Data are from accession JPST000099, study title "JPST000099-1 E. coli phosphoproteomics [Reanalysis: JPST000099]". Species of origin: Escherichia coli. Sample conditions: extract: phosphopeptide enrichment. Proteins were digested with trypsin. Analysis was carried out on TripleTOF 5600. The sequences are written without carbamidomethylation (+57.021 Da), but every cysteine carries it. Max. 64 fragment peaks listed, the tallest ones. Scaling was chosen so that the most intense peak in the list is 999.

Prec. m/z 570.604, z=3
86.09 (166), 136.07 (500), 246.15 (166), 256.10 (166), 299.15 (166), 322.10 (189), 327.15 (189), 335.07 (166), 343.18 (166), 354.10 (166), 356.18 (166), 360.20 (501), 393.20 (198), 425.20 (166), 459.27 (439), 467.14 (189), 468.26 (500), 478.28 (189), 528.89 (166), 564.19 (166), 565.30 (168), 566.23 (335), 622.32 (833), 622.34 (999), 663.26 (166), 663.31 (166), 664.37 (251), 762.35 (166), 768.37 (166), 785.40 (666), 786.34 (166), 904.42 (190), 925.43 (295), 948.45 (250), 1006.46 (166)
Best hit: DS(ph)AIVPVYYYVNAR (0.99)
Modifications: phosphorylation on S2
Elemental formula: C76H113N18O25P
Monoisotopic mass: 1708.7862 Da
Bonds covered: 7 of 13
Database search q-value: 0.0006
Protein's organism: Escherichia coli
Observed mass: 1708.790 Da
Residues the ladder does not order: D1-V5, N12-R14
Fragment matches:
622.32 → y5
785.40 → y6
360.20 → y3
136.07 → imm(Y)
459.27 → y4
566.23 → b5
664.37 → b7-H3PO4
948.45 → y7
393.20 → y6++
565.30 → b6-H3PO4
256.10 → b3-H3PO4
343.18 → y3-NH3
663.26 → b6
762.35 → b7
768.37 → y6-NH3